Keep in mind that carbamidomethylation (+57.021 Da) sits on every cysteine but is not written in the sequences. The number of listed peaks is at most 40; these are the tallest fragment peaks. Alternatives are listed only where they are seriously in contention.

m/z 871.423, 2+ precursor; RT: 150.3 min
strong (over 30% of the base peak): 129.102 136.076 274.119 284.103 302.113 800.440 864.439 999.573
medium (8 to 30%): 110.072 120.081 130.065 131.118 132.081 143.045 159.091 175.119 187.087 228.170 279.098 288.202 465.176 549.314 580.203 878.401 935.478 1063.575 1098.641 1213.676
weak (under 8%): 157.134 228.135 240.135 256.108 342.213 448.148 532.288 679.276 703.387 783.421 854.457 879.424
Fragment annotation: 175.119: y1 | 288.202: y2 | 549.314: y4 | 864.439: y7 | 935.478: y8 | 1063.575: y9 | 532.288: y9^2 | 302.113: b2 | 465.176: b3 | 580.203: b4 | 679.276: b5 | 878.401: b7 | 703.387: y6-CH4SO | 800.440: y7-CH4SO | 999.573: y9-CH4SO | 1098.641: y10-CH4SO | 284.103: b2-H2O | 274.119: a2 | 228.135: internal NI | 228.170: internal VK | 240.135: internal APA | 279.098: internal YD | 120.081: immonium F | 136.076: immonium Y | 159.091: immonium W
Best match: DWYDVKAPAM[Oxidation]FNIR, 0.99
Chemical formula: C80H116N20O22S
Species: Homo sapiens
Measured neutral mass: 1740.831 Da

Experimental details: This one is from Homo sapiens. The peptides result from digestion with trypsin. Frag. method: HCD.